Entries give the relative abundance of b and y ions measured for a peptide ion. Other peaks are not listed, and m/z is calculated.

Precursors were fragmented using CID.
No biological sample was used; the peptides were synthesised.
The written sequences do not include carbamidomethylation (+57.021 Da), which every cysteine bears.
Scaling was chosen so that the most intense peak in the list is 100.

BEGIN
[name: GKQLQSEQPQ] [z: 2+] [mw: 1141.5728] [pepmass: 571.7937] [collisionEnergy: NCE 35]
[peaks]
(186.124 1) = b2, (244.129 71) = y2, (314.182 2) = b3
(372.188 10) = y3, (427.266 10) = b4, (450.233 2) = b8++
(498.759 7) = b9++, (501.230 4) = y4, (543.283 2) = y9++
(555.325 48) = b5, (588.262 24) = y5, (642.357 6) = b6
(716.321 12) = y6, (771.400 17) = b7, (829.405 4) = y7
(899.458 100) = b8, (957.464 6) = y8
END

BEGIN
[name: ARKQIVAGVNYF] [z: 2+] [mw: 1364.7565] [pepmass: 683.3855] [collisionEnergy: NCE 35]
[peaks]
(228.146 4) = b2, (329.150 13) = y2, (348.729 1) = b6++
(356.240 3) = b3, (384.248 2) = b7++, (412.759 4) = b8++
(443.193 9) = y3, (462.293 10) = b9++, (484.299 8) = b4
(519.314 46) = b10++, (542.261 13) = y4, (569.816 18) = y10++
(597.383 23) = b5, (599.282 7) = y5, (600.846 100) = b11++
(647.867 12) = y11++, (670.320 10) = y6, (696.452 47) = b6
(767.489 43) = b7, (769.388 15) = y7, (824.510 15) = b8
(882.472 5) = y8, (923.578 73) = b9, (1010.531 3) = y9
(1037.621 21) = b10, (1138.625 4) = y10, (1200.685 3) = b11
END

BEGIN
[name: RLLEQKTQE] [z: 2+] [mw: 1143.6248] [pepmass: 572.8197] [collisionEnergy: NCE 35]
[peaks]
(253.134 1) = y4++, (270.192 4) = b2, (276.119 7) = y2
(377.167 12) = y3, (383.277 19) = b3, (384.740 4) = b6++
(435.264 10) = b7++, (438.227 2) = y7++, (494.769 2) = y8++
(499.293 31) = b8++, (505.262 11) = y4, (512.319 50) = b4
(633.320 11) = y5, (640.378 44) = b5, (762.363 3) = y6
(768.473 100) = b6, (869.520 24) = b7, (875.447 2) = y7
(988.531 2) = y8, (997.579 2) = b8
END

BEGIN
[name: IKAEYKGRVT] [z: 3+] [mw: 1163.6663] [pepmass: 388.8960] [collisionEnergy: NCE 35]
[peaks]
(242.186 4) = b2, (280.679 2) = y5++, (362.211 53) = y6++
(367.216 3) = b6++, (426.732 1) = y7++, (432.257 15) = y4
(442.266 10) = b4, (462.251 100) = y8++, (523.311 1) = b9++
(526.298 62) = y9++, (560.352 2) = y5, (605.329 1) = b5
END

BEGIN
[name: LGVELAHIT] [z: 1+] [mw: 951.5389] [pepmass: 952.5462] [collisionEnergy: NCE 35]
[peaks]
(370.208 4) = y3, (441.246 2) = y4, (554.330 2) = y5
(583.345 2) = b6, (683.372 1) = y6, (720.404 36) = b7
(833.488 100) = b8, (839.462 3) = y8
END

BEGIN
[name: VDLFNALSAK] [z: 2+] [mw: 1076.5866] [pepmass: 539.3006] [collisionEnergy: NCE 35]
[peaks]
(215.103 26) = b2, (305.182 39) = y3, (328.187 26) = b3
(418.266 17) = y4, (432.253 48) = y8++, (475.255 13) = b4
(489.303 22) = y5, (589.298 4) = b5, (603.346 83) = y6
(660.335 9) = b6, (750.414 96) = y7, (773.419 17) = b7
(863.499 100) = y8, (978.525 22) = y9
END

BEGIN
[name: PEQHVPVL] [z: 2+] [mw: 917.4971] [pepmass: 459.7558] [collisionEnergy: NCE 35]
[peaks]
(227.103 15) = b2, (231.170 3) = y2, (296.148 4) = b5++
(328.223 56) = y3, (344.674 25) = b6++, (355.161 5) = b3
(394.208 100) = b7++, (427.292 6) = y4, (492.220 8) = b4
(564.350 3) = y5, (591.289 88) = b5, (688.341 4) = b6
(692.409 19) = y6, (787.410 15) = b7
END

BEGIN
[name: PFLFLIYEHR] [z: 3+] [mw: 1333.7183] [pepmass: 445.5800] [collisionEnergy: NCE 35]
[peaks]
(156.593 3) = y2++, (175.119 10) = y1, (221.114 2) = y3++
(245.128 21) = b2, (302.646 46) = y4++, (312.178 39) = y2
(358.213 11) = b3, (359.188 25) = y5++, (415.730 7) = y6++
(441.220 9) = y3, (489.264 14) = y7++, (505.281 17) = b4
(545.806 73) = y8++, (580.811 2) = b9++, (604.284 100) = y4
(618.365 77) = b5, (619.340 72) = y9++, (717.368 11) = y5
(731.449 23) = b6, (830.452 2) = y6, (894.512 2) = b7
END

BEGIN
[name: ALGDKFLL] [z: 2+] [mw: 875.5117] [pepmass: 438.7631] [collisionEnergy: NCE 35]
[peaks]
(132.102 6) = y1, (185.128 27) = b2, (242.150 3) = b3
(245.186 3) = y2, (357.177 3) = b4, (373.216 5) = b7++
(403.245 6) = y7++, (520.349 1) = y4, (632.340 4) = b6
(635.376 3) = y5, (692.398 100) = y6, (745.424 38) = b7
END